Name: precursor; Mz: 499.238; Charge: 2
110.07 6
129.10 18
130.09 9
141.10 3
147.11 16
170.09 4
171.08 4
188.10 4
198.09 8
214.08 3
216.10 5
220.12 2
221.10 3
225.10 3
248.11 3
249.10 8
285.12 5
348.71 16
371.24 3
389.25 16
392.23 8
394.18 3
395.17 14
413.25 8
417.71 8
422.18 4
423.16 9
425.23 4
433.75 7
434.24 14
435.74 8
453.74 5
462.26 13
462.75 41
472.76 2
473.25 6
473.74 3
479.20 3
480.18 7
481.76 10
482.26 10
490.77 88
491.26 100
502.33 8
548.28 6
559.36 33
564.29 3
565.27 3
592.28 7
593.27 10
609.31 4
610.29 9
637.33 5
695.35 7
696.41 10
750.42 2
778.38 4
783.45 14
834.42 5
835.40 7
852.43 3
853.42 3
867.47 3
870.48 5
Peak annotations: [(548.28, "y5"), (695.35, "y6"), (853.42, "y8"), (835.40, "y8-H2O"), (214.08, "b3-H2O"), (285.12, "b4-H2O")]
Sequences that fit:
1) SGSAFANTSR: 0.90
Mods: none
Chemical formula: C40H64N14O16
Calculated monoisotopic mass: 996.4625 Da
Explained intensity: 5%
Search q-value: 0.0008
Source protein: Eukaryotic translation initiation factor 3 subunit E (INT6, A0A0F7SUJ9)

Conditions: Taxon: Phaffia rhodozyma. The sample: strain: CBS 6938; genotype: wild type; material: cells; time: 12 h culture; extract: K-ε-GG ubiquitin remnant peptide enrichment. Proteolysis: trypsin. Recorded with HCD fragmentation (instrument: Q Exactive HF-X).